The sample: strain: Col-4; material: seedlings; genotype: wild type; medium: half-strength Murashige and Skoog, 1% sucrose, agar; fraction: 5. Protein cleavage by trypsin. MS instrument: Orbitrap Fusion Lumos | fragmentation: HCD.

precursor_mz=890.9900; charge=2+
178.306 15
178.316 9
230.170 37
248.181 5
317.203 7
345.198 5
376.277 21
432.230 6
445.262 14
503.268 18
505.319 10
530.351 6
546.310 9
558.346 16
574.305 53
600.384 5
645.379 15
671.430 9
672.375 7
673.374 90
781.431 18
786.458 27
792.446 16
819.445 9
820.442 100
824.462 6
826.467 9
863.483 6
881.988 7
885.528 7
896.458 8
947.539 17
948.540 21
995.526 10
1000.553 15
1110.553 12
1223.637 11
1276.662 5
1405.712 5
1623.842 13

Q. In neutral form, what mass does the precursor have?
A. The calculation (m/z − 1.00728) × 2 returns 1779.965 Da.

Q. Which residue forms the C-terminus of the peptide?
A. Lysine (K).

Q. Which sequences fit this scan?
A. [TMT6plex]-SQIIDVDFEEK[TMT6plex]
Confidence in the match: 99%

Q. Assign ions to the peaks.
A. 230.170 (tag ion) | 317.203 (b1) | 376.277 (y1) | 445.262 (b2) | 505.319 (y2) | 530.351 (a3) | 558.346 (b3) | 671.430 (b4) | 781.431 (y4) | 786.458 (b5) | 881.988 (parent-18(2+)) | 885.528 (b6) | 896.458 (y5) | 995.526 (y6) | 1000.553 (b7) | 1110.553 (y7) | 1223.637 (y8) | 1276.662 (b9) | 1405.712 (b10)